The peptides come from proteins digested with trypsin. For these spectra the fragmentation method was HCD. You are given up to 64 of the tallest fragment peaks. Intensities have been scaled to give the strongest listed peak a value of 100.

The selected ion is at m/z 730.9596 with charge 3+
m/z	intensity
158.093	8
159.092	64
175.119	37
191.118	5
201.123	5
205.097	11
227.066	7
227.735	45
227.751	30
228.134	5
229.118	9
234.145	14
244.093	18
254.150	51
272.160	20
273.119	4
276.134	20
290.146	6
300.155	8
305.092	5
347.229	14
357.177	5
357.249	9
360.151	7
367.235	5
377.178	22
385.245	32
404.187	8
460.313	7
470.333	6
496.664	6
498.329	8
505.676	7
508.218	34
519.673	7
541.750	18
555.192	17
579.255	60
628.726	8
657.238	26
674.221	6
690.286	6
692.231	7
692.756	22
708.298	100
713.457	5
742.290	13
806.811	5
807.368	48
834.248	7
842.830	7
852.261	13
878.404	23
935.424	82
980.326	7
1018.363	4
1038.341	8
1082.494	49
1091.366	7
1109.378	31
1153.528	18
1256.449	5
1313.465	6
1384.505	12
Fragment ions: 158.09: y1-NH3, 159.09: W immonium, 175.12: y1, 201.12: VE-CO internal, 205.10: FG internal, 227.07: b2-NH3, 228.13: GAV internal, 229.12: VE internal, 244.09: b2, 273.12: a3, 276.13: AFG internal, 290.15: y2, 300.16: AVE internal, 305.09: GSC(+57.02) internal, 357.18: GAVE internal, 360.15: y3-NH3, 377.18: y3, 404.19: y7++, 508.22: y4, 541.75: y10++, 579.26: y5, 674.22: b7-H2O, 690.29: y6-H2O, 692.23: b7, 708.30: y6, 807.37: y7, 834.25: b8-H2O, 852.26: b8, 878.40: y8, 935.42: y9, 1038.34: b9, 1082.49: y10, 1091.37: b10-H2O, 1109.38: b10, 1153.53: y11, 1256.45: b11, 1313.47: b12, 1384.51: b13
Peptide candidates: {"DQGSC(+57.02)GSC(+57.02)WAFGAVEAMSDR": "99%"}
Mods: carbamidomethylation on C5 and carbamidomethylation on C8
Monoisotopic mass: 2189.8565 Da
Precursor mass error: +0.2 ppm
Backbone bonds with an ion: 14 of 19
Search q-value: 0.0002